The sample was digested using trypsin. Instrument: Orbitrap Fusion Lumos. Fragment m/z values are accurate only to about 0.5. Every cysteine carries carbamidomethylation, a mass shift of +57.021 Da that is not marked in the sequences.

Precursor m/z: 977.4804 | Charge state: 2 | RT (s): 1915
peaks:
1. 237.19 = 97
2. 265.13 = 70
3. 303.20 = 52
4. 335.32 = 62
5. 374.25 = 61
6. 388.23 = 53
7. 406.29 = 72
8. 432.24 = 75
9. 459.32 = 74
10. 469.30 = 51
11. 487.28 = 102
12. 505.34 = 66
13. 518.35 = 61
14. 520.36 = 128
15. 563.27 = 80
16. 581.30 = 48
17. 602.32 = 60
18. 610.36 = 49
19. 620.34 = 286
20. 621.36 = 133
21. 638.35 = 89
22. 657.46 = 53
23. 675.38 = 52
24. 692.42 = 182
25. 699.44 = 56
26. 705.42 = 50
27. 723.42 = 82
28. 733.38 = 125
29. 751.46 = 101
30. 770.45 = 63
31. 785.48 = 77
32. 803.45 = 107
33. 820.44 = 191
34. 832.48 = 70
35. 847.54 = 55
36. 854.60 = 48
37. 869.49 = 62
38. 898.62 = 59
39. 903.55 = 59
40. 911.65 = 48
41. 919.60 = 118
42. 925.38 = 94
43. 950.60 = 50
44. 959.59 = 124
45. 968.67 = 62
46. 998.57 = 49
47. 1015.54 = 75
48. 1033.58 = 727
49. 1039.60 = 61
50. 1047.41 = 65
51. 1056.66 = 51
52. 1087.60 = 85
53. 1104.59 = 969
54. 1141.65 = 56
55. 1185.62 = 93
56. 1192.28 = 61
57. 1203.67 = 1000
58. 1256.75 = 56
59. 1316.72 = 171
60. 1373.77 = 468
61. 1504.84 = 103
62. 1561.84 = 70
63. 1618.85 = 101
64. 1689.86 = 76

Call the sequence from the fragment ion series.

The uncharged mass of the precursor at m/z 977.4804 (2+) is 1952.946 Da.

y ladder (C-terminus first), start = water + proton (19.018):
y ion 335.32: +316.30 = a gap (could be C(+57.02) + R, in either order)
y ion 406.29: +70.97 = A
y ion 520.36: +114.07 = N
y ion 621.36: +101.00 = T
y ion 692.42: +71.06 = A
y ion 820.44: +128.02 = K/Q
y ion 919.60: +99.16 = V
y ion 1033.58: +113.98 = a gap consistent with N, or G + G
y ion 1104.59: +71.01 = A
y ion 1203.67: +99.08 = V
y ion 1316.72: +113.05 = L/I
y ion 1373.77: +57.05 = G
y ion 1504.84: +131.07 = M
y ion 1561.84: +57.00 = G
y ion 1618.85: +57.01 = G
y ion 1689.86: +71.01 = A
Mass difference, last y ion to MH+: 264.09 = a gap (could be T + Y, in either order)

b series, N-terminal residue first, counted from a proton (1.007):
b2 265.13: +264.12 = a gap (could be T + Y, in either order)
b ion 581.30: +316.17 = a gap (could be C(+57.02) + R, in either order)
b ion 638.35: +57.05 = G
b ion 751.46: +113.11 = L/I

So far the sequence reads <264.12>AGGMGLVA<113.98>V(K/Q)ATNA<316.30>, with masses in place of the unread parts. I and L are not distinguished.

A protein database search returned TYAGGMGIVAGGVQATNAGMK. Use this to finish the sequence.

TY accounts for the 264.12 gap (calc. 264.111).
GG accounts for the 113.98 gap (calc. 114.043).
GMK accounts for the 316.30 gap (calc. 316.157).
Its calculated mass is 1952.945 Da, and the precursor gives 1952.946.

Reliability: near certain
Peak labels:
237.19 → a2
265.13 → b2
335.32 → y3
388.23 → y4-18
406.29 → y4
432.24 → b5-18
520.36 → y5
563.27 → b6-18
581.30 → b6
602.32 → y13^2+
610.36 → a7
620.34 → b7-18
621.36 → y6
638.35 → b7
675.38 → y7-17
692.42 → y7
723.42 → a8
733.38 → b8-18
751.46 → b8
803.45 → y8-17
820.44 → y8
832.48 → b9-18
903.55 → b10-18
919.60 → y9
950.60 → a11
959.59 → y10-17
968.67 → precursor-18^2+
1015.54 → y11-18
1033.58 → y11
1087.60 → y12-17
1104.59 → y12
1185.62 → y13-18
1203.67 → y13
1316.72 → y14
1373.77 → y15
1504.84 → y16
1561.84 → y17
1618.85 → y18
1689.86 → y19